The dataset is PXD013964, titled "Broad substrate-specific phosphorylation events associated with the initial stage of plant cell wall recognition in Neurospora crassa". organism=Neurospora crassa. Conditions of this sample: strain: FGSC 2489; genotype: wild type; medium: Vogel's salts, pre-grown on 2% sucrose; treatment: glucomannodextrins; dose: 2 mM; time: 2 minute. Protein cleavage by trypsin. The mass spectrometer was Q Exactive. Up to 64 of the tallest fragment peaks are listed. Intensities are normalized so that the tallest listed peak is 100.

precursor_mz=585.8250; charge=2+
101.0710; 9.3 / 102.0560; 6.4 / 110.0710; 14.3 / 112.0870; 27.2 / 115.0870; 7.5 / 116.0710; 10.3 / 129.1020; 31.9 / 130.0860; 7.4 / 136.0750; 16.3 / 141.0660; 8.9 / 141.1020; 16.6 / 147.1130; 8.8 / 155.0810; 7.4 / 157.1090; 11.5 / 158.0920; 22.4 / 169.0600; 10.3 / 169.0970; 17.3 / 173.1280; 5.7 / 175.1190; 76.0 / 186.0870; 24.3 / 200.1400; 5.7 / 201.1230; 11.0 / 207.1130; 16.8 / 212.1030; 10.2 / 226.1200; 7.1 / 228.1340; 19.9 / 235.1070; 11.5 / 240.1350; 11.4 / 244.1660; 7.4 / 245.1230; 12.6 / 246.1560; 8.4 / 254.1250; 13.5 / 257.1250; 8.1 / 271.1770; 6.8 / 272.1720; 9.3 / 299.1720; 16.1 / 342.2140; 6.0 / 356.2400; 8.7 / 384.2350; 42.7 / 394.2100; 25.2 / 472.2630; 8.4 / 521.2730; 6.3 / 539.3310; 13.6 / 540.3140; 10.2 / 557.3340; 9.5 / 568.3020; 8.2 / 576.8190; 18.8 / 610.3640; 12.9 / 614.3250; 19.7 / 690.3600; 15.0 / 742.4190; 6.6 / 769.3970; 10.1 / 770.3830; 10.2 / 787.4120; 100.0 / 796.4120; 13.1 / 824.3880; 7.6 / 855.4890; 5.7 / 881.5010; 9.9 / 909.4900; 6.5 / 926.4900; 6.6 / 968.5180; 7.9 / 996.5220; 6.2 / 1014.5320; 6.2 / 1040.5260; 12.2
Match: INRPPMSISR (99%)
Formula: C49H87N17O14S
Error: +1.3 ppm
Backbone bonds with an ion: 6 of 9
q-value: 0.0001
Precursor neutral mass: 1169.635 Da
Order taken from the database: I1-N2, P5-S7
Ions assigned:
101.0710; 9.3 "none" / 102.0560; 6.4 "none" / 110.0710; 14.3 "none" / 112.0870; 27.2 "imm(R-NH3)" / 115.0870; 7.5 "none" / 116.0710; 10.3 "none" / 129.1020; 31.9 "none" / 130.0860; 7.4 "none" / 136.0750; 16.3 "none" / 141.0660; 8.9 "none" / 141.1020; 16.6 "none" / 147.1130; 8.8 "none" / 155.0810; 7.4 "none" / 157.1090; 11.5 "y1-H2O" / 158.0920; 22.4 "y1-NH3" / 169.0600; 10.3 "none" / 169.0970; 17.3 "none" / 173.1280; 5.7 "internal SI-CO" / 175.1190; 76.0 "y1" / 186.0870; 24.3 "none" / 200.1400; 5.7 "a2" / 201.1230; 11.0 "internal SI" / 207.1130; 16.8 "none" / 212.1030; 10.2 "none" / 226.1200; 7.1 "none" / 228.1340; 19.9 "b2" / 235.1070; 11.5 "none" / 240.1350; 11.4 "none" / 244.1660; 7.4 "none" / 245.1230; 12.6 "y2-NH3" / 246.1560; 8.4 "none" / 254.1250; 13.5 "none" / 257.1250; 8.1 "none" / 271.1770; 6.8 "none" / 272.1720; 9.3 "none" / 299.1720; 16.1 "none" / 342.2140; 6.0 "none" / 356.2400; 8.7 "a3" / 384.2350; 42.7 "b3" / 394.2100; 25.2 "y7^2" / 472.2630; 8.4 "y8^2" / 521.2730; 6.3 "none" / 539.3310; 13.6 "none" / 540.3140; 10.2 "none" / 557.3340; 9.5 "none" / 568.3020; 8.2 "none" / 576.8190; 18.8 "precursor-H2O^2" / 610.3640; 12.9 "none" / 614.3250; 19.7 "none" / 690.3600; 15.0 "y6" / 742.4190; 6.6 "none" / 769.3970; 10.1 "y7-H2O" / 770.3830; 10.2 "y7-NH3" / 787.4120; 100.0 "y7" / 796.4120; 13.1 "b7" / 824.3880; 7.6 "none" / 855.4890; 5.7 "none" / 881.5010; 9.9 "a8" / 909.4900; 6.5 "b8" / 926.4900; 6.6 "y8-NH3" / 968.5180; 7.9 "none" / 996.5220; 6.2 "b9" / 1014.5320; 6.2 "none" / 1040.5260; 12.2 "y9-NH3"